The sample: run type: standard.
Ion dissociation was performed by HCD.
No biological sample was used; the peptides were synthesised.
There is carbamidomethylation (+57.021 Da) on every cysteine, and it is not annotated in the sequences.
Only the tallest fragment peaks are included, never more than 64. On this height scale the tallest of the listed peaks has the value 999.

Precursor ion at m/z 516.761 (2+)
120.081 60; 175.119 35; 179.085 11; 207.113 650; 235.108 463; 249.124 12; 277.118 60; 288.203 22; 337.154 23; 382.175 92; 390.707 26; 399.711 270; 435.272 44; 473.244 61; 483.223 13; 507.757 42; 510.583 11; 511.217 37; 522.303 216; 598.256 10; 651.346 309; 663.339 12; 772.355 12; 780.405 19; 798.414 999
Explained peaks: 175.119: y1 +R, 288.203: y2 +I, 435.272: y3 +F, 522.303: y4 +S, 651.346: y5 +E, 798.414: y6 +F, 399.711: y6^2+, 473.244: y7^2+ +F, 235.108: b2 +SF, 382.175: b3 +F, 511.217: b4 +E, 598.256: b5 +S, 780.405: y6-H2O, 390.707: y6-H2O^2+, 207.113: a2, 483.223: a4, 507.757: precursor-H2O^2+, 249.124: internal FE-CO, 277.118: internal FE, 120.081: imm(F)
Assignment: SFFESFIR
Reliability: 99%
Could also be: n/a
PTMs: none | Bond coverage: 7 of 7 | Neutral mass: 1031.507 Da | Order not fixed by the main ion series: none